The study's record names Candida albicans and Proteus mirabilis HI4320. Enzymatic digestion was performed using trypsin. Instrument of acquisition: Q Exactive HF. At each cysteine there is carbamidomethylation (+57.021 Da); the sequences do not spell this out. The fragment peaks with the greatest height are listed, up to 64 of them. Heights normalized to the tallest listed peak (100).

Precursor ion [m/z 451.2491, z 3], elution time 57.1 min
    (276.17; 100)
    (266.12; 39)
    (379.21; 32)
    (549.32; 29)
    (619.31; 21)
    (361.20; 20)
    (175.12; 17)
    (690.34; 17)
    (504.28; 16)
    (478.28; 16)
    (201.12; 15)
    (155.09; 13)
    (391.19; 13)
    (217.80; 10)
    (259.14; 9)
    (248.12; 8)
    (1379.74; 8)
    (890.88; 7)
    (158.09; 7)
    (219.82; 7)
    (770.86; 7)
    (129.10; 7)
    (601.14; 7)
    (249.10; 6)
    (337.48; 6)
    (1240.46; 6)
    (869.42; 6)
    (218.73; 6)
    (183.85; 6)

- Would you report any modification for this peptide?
  Nope.

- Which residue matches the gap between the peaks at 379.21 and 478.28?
  A residue mass of 99.07, that of valine (V), matches the observed gap of 99.07.

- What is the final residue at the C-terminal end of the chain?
  R = arginine.

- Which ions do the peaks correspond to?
  175.12	y1 +R
276.17	y2 +T
391.19	y3 +D
504.28	y4 +I
619.31	y5 +D
690.34	y6 +A
266.12	b2 +HQ
379.21	b3 +I
478.28	b4 +V
549.32	b5 +A
158.09	y1-17
259.14	y2-17
248.12	b2-18
249.10	b2-17
361.20	b3-18

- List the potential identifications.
  HQIVAIADIDTR
Match probability: 0.99